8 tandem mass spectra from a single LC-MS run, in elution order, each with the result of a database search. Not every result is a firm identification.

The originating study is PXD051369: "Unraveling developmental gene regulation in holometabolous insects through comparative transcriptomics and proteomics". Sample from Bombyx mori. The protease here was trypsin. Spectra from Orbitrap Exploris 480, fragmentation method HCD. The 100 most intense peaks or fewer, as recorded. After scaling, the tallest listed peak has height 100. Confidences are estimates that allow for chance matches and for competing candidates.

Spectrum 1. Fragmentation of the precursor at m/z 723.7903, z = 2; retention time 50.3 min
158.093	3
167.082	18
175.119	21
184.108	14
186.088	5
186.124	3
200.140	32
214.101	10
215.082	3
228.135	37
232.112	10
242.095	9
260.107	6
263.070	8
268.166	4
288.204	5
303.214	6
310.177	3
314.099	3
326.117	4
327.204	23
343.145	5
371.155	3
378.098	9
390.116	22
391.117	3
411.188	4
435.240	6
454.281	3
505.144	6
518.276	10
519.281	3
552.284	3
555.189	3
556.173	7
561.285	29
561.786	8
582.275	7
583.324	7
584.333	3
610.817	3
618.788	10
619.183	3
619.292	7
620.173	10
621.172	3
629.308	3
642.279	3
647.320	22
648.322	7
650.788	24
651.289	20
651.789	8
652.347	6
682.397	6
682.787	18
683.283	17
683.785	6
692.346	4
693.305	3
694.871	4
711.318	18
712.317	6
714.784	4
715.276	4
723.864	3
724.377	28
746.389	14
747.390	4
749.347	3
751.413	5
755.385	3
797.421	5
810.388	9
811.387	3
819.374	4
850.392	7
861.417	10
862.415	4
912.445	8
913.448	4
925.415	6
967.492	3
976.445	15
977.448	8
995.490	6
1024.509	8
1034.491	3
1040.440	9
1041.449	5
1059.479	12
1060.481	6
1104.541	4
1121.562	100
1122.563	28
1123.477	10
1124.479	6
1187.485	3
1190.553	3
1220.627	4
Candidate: QMM(ox)DDVEM(diox)MIR [0.50]; QMM(ox)DDVEMM(diox)IR [0.40]
Too few site-determining ions to place the modification firmly.
Observed mass: 1445.566 Da
Fragment ions for the leading candidate: 390.116 is b3-NH3, 175.119 is y1, 711.318 is y5, 620.173 is b5-NH3, 1123.477 is y9-CH4SO, 232.112 is a2, 1040.440 is y8, 242.095 is b2-H2O, 810.388 is y6, 378.098 is int(M(ox)DD), 582.275 is y4, 505.144 is b4-NH3, 1124.479 is y9-CH4SO 13C, 712.317 is y5 13C, 925.415 is y7, 260.107 is b2, 1041.449 is y8 13C, 343.145 is b3-CH4SO, 288.204 is y2, 714.784 is precursor-H2O 2+, 715.276 is precursor-NH3 2+, 811.387 is y6 13C, 1187.485 is y9, 619.183 is b5-H2O, 391.117 is b3-NH3 13C, 621.172 is b5-NH3 13C, 158.093 is y1-NH3, 693.305 is y5-H2O

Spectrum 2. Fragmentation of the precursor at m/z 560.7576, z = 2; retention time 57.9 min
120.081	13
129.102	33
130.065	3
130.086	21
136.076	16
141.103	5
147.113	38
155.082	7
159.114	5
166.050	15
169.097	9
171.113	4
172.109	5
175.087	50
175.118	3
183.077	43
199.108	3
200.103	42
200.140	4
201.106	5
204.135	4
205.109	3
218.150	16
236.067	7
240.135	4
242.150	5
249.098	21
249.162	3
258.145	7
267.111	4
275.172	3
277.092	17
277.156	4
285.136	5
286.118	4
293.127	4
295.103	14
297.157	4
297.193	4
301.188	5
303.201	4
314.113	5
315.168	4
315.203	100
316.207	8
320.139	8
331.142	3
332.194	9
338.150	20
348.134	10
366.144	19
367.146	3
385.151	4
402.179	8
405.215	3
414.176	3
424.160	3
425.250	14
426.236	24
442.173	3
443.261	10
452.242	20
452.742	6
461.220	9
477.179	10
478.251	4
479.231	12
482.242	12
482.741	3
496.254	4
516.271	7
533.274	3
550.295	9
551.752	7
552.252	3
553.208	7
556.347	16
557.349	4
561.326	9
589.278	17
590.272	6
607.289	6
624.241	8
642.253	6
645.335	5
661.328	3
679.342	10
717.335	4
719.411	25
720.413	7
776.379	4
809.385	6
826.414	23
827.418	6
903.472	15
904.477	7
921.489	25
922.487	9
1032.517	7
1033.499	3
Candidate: (ac)-DHFEAFGQK [0.85]
Calculated monoisotopic mass: 1119.4985 Da | Bond coverage: 8 of 8 | Observed mass: 1119.501 Da
Fragment ions: 147.113 is y1, 129.102 is y1-H2O, 826.414 is y7, 130.086 is y1-NH3, 277.092 is b2-H2O, 295.103 is b2, 120.081 is imm. F, 482.242 is y8 2+, 679.342 is y6, 332.194 is y3, 550.295 is y5, 624.241 is b5-H2O, 553.208 is b4-H2O, 551.752 is precursor-H2O 2+, 258.145 is y2-NH3, 642.253 is b5, 827.418 is y7 13C, 809.385 is y7-NH3, 267.111 is a2, 315.168 is y3-NH3, 240.135 is y4 2+, 482.741 is y8 2+ 13C, 275.172 is y2, 414.176 is a3, 424.160 is b3-H2O, 552.252 is precursor-H2O 2+ 13C, 442.173 is b3, 533.274 is y5-NH3, 661.328 is y6-H2O

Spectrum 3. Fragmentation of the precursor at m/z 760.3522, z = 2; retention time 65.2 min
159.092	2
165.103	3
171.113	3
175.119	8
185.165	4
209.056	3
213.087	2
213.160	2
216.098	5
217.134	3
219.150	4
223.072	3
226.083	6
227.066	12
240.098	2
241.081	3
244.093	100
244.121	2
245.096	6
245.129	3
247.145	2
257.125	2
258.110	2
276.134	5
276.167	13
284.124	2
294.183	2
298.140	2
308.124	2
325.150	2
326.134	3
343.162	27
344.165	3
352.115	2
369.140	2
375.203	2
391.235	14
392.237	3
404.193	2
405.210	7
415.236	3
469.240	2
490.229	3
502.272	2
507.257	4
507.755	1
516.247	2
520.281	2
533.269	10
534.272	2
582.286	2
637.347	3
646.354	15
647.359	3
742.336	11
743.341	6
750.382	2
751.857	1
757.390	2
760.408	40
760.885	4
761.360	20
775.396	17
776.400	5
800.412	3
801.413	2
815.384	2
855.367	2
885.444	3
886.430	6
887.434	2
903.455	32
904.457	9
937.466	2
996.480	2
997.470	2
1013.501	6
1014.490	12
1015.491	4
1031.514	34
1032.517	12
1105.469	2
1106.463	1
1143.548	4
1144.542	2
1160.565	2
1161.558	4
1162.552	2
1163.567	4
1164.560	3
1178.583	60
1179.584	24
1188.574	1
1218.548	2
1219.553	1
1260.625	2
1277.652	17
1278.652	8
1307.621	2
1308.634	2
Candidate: (ac)-KMLSYGQYNMDK [0.20]; K(ac)MLSYGQYNMDK [0.15]
Too few site-determining ions to place the modification firmly.
Observed mass: 1518.690 Da
Fragment ions for the leading candidate: 171.113 is b1, 415.236 is b3, 1105.469 is y9, 1218.548 is y10, 502.272 is b4, 855.367 is y7, 1219.553 is y10 13C, 1106.463 is y9 13C

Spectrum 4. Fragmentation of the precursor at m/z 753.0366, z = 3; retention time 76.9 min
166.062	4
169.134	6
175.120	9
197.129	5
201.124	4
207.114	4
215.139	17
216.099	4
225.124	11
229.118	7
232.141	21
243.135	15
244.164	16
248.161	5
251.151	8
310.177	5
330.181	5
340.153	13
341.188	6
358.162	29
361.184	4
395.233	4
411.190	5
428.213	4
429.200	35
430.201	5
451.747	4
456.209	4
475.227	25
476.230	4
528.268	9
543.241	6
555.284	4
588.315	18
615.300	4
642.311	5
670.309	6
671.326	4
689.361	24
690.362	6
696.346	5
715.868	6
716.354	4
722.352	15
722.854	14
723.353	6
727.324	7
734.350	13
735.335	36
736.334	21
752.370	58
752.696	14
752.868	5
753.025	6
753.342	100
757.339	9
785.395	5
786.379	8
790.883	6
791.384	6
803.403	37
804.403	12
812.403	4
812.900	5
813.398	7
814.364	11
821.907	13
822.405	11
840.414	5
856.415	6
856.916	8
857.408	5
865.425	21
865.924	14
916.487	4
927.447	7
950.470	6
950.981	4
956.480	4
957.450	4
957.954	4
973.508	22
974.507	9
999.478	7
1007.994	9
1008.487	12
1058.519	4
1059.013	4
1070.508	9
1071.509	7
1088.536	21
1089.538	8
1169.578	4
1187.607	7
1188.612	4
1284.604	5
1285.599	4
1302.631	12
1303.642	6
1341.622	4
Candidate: (ac)-VTDAVSPDKDVDGLNTINEGR [0.80]
Observed mass: 2256.088 Da
Fragment ions: 803.403 is y7, 429.200 is b4, 358.162 is b3, 475.227 is y4, 689.361 is y6, 973.508 is y9, 232.141 is y2, 1088.536 is y10, 865.425 is y16 2+, 588.315 is y5, 215.139 is a2, 243.135 is b2, 865.924 is y16 2+ 13C, 340.153 is b3-H2O, 821.907 is y15 2+, 804.403 is y7 13C, 1302.631 is y12, 1008.487 is y19 2+ 13C, 225.124 is b2-H2O, 822.405 is y15 2+ 13C, 1007.994 is y19 2+, 1070.508 is b10, 528.268 is b5, 175.120 is y1, 974.507 is y9 13C, 856.916 is y16-NH3 2+, 786.379 is y7-NH3, 1089.538 is y10 13C, 1071.509 is b10 13C, 813.398 is y15-NH3 2+, 1187.607 is y11, 999.478 is y19-NH3 2+, 856.415 is y16-H2O 2+, 690.362 is y6 13C, 1303.642 is y12 13C, 950.470 is y18 2+, 715.868 is y13 2+, 670.309 is int(PDKDVD), 430.201 is b4 13C, 411.190 is b4-H2O, 785.395 is y7-H2O, 1284.604 is b12, 812.900 is y15-H2O 2+, 216.099 is int(NT), 615.300 is b6, 956.480 is y9-NH3, 456.209 is int(PDKD), 1188.612 is y11 13C, 1341.622 is b13, 1285.599 is b12 13C, 476.230 is y4 13C, 1058.519 is y20 2+, 1169.578 is b11, 428.213 is int(SPDK), 361.184 is y3, 1059.013 is y20 2+ 13C, 916.487 is y8

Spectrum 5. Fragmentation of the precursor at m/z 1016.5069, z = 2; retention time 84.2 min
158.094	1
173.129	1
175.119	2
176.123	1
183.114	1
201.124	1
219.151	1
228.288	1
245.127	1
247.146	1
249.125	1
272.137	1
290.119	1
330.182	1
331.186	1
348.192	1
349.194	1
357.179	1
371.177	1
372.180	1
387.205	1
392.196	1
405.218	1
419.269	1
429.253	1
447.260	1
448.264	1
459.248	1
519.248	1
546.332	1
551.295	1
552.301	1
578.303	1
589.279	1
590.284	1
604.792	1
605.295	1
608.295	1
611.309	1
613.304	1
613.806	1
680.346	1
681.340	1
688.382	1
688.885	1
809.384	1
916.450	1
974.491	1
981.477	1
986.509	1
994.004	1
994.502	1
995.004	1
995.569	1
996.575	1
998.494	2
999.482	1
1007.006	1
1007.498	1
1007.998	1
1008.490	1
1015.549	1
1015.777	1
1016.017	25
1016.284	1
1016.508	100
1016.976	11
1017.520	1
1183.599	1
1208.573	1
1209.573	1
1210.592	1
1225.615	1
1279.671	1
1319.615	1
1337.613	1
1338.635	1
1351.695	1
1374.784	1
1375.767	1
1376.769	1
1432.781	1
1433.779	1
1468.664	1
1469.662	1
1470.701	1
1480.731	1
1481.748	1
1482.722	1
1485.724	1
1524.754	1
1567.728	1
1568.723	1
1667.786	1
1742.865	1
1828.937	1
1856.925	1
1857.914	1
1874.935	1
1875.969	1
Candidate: VTFVVMEPYREEYVNR picked at isotope +1 [0.99]
Calculated monoisotopic mass: 2029.9931 Da | Bond coverage: 10 of 15 | Observed mass: 2030.999 Da (M+1 peak)
Fragment ions: 1016.017 is precursor 2+, 175.119 is y1, 330.182 is b3-H2O, 613.304 is y9 2+, 1208.573 is y9-NH3, 1007.498 is precursor-NH3 2+, 447.260 is b4, 1007.998 is precursor-NH3 2+ 13C, 613.806 is y9 2+ 13C, 348.192 is b3, 1468.664 is y11-NH3, 551.295 is y4, 1209.573 is y9-NH3 13C, 1567.728 is y12-NH3, 1469.662 is y11-NH3 13C, 1337.613 is y10-NH3, 1568.723 is y12-NH3 13C, 1857.914 is b15 13C, 1007.006 is precursor-H2O 2+, 1480.731 is b12, 272.137 is y2-NH3, 419.269 is a4, 1856.925 is b15, 546.332 is b5, 680.346 is y5, 1225.615 is y9, 219.151 is int(FV-CO), 201.124 is b2, 604.792 is y9-NH3 2+, 176.123 is y1 13C, 158.094 is y1-NH3, 247.146 is int(FV), 552.301 is y4 13C, 249.125 is int(TF), 429.253 is b4-H2O, 331.186 is b3-H2O 13C, 183.114 is b2-H2O, 809.384 is y6, 349.194 is b3 13C, 1351.695 is b11, 448.264 is b4 13C, 605.295 is y9-NH3 2+ 13C, 173.129 is a2, 1742.865 is b14

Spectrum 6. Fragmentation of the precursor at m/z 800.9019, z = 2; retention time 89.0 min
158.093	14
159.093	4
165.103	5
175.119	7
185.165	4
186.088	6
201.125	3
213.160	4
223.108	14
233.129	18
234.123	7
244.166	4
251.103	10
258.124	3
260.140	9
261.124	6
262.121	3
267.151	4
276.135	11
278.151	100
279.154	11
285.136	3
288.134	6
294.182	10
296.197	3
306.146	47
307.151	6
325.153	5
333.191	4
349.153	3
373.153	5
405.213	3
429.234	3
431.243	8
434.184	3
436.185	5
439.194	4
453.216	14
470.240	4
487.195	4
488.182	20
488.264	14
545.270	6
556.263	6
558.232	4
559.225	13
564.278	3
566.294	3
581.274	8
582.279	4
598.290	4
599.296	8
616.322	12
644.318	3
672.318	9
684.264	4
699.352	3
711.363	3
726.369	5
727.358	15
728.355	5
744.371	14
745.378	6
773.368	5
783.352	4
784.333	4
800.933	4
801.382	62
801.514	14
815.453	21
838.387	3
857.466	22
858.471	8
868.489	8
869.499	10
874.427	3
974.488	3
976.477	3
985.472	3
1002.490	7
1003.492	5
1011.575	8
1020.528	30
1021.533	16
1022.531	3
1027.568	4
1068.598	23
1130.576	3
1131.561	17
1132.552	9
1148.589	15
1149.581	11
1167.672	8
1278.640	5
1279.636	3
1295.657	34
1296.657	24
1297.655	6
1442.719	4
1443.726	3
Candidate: (cam)-TFFQYLQQGHFK [0.85]
Calculated monoisotopic mass: 1599.7834 Da | Bond coverage: 9 of 11 | Observed mass: 1599.789 Da
Fragment ions: 278.151 is a2, 306.146 is b2, 1295.657 is y10, 1020.528 is y8, 1296.657 is y10 13C, 857.466 is y7, 1131.561 is y9-NH3, 1021.533 is y8 13C, 1148.589 is y9, 727.358 is y6-NH3, 488.264 is y4, 453.216 is b3, 158.093 is int(QG-CO), 616.322 is y5, 279.154 is a2 13C, 276.135 is int(FQ), 294.182 is y2, 599.296 is y5-NH3, 431.243 is y3, 858.471 is y7 13C, 581.274 is b4, 186.088 is int(QG), 1297.655 is y10 13C2, 307.151 is b2 13C, 288.134 is b2-H2O, 1278.640 is y10-NH3, 728.355 is y6-NH3 13C, 1442.719 is y11, 582.279 is b4 13C, 285.136 is int(HF), 1443.726 is y11 13C, 1279.636 is y10-NH3 13C, 429.234 is y7 2+, 1022.531 is y8 13C2, 405.213 is int(QYL), 985.472 is b7

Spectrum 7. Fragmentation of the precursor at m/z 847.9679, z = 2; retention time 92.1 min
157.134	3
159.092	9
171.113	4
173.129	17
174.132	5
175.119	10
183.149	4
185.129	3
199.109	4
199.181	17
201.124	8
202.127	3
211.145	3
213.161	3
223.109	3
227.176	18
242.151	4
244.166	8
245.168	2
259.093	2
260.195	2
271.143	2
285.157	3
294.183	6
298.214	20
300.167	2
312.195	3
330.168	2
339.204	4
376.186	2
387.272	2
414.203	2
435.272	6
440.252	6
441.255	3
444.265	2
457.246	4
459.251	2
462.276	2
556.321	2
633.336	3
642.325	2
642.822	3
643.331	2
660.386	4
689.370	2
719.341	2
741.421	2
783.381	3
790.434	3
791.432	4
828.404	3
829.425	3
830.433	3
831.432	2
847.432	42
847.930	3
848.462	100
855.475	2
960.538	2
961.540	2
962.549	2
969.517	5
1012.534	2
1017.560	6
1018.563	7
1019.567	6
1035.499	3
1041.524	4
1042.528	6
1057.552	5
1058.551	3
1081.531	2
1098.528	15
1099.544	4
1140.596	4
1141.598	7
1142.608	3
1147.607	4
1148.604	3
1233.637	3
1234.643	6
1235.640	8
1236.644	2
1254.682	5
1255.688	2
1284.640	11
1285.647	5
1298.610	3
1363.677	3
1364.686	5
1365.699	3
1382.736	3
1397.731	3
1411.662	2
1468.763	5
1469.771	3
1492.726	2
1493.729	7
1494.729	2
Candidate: LIALWENNK(cam)VYFK [0.75]
Observed mass: 1693.921 Da
Fragment ions: 298.214 is b3, 227.176 is b2, 199.181 is a2, 1284.640 is y9, 159.092 is imm. W, 294.183 is y2, 969.517 is y7, 1285.647 is y9 13C, 1468.763 is y11, 457.246 is y3, 791.432 is y12 2+, 1397.731 is y10, 642.822 is y9 2+, 1469.771 is y11 13C, 855.475 is y6, 1081.531 is y8-NH3, 556.321 is y4

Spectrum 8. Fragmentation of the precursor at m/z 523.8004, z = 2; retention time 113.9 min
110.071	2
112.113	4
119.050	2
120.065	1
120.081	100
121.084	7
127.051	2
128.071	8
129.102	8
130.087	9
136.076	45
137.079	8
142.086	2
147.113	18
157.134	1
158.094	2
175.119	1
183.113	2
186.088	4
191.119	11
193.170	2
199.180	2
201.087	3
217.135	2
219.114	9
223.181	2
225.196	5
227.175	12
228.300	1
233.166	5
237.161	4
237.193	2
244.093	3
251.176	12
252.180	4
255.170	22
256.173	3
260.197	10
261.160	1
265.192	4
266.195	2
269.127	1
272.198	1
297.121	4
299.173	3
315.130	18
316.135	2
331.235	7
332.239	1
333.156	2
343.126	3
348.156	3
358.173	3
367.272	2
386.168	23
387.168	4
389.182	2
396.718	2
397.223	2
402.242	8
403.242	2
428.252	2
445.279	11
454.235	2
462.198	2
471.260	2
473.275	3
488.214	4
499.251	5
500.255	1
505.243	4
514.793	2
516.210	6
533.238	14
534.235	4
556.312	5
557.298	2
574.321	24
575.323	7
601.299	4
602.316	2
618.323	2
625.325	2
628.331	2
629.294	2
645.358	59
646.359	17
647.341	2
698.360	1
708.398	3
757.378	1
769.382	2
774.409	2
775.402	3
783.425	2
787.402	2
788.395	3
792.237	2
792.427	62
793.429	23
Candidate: (fo)-LIFAENAIK [0.85]
Calculated monoisotopic mass: 1045.5808 Da | Bond coverage: 8 of 8 | Observed mass: 1045.586 Da
Fragment ions: 120.081 is imm. F, 792.427 is y7, 645.358 is y6, 574.321 is y5, 386.168 is int(AENA), 793.429 is y7 13C, 255.170 is b2, 315.130 is int(AEN), 147.113 is y1, 646.359 is y6 13C, 227.175 is a2, 191.119 is int(FA-CO), 445.279 is y4, 260.197 is y2, 219.114 is int(FA), 130.087 is y1-NH3, 129.102 is y1-H2O, 402.242 is b3, 575.323 is y5 13C, 331.235 is y3, 121.084 is imm. F 13C, 556.312 is y5-H2O, 233.166 is int(IF-CO), 237.161 is b2-H2O, 186.088 is int(NA), 387.168 is int(AENA) 13C, 297.121 is int(AEN-H2O), 348.156 is int(FAE), 201.087 is int(AE), 299.173 is int(NAI), 473.275 is b4, 256.173 is b2 13C, 775.402 is y7-NH3, 244.093 is int(EN), 462.198 is int(FAEN), 316.135 is int(AEN) 13C, 769.382 is b7-H2O, 557.298 is y5-NH3, 774.409 is y7-H2O, 142.086 is b1, 396.718 is y7 2+, 428.252 is y4-NH3, 397.223 is y7 2+ 13C, 602.316 is b5, 628.331 is y6-NH3, 403.242 is b3 13C, 787.402 is b7, 514.793 is precursor-H2O 2+, 158.094 is int(NA-CO), 261.160 is int(IF), 332.239 is y3 13C, 698.360 is b6-H2O